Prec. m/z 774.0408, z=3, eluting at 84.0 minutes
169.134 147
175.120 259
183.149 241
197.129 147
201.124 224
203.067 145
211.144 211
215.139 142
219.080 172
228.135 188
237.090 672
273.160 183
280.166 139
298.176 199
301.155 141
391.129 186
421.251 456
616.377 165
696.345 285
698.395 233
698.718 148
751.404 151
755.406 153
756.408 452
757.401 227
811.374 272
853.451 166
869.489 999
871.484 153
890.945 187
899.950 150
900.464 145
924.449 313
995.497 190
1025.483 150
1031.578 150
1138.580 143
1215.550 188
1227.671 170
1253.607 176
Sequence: HKVDLYLPLSLDDSDSLGDSM
P(correct): 90%
Other contenders: nothing close
Modifications: none; Formula: C100H158N24O37S; Calculated monoisotopic mass: 2319.0940 Da; Precursor mass error: +2.8 ppm; From protein: Neuronal migration protein doublecortin (Dcx, O88809); Taxon: Mus musculus; Residues the ladder does not order: H1-Y6, P8-D13, S14-S16, L17-D19, S20-M21
Annotated peaks:
- 219.080: y2-H2O+
- 237.090: y2+
- 280.166: int PLS-H2O
- 298.176: int PLS
- 391.129: y4-H2O+
- 755.406: b13++
- 756.408: b6+
- 869.489: b7+
- 890.945: b16-H2O++
- 899.950: b16++

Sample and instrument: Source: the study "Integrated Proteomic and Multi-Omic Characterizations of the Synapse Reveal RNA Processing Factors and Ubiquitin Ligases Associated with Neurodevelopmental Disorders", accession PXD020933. The study's record names Homo sapiens and Mus musculus. The sample: strain: hiPSC-derived induced neurons; material: induced neurons; time: 3 weeks; extract: postsynaptic density fraction. Protease: trypsin. Note that the data were acquired on Q Exactive with HCD fragmentation.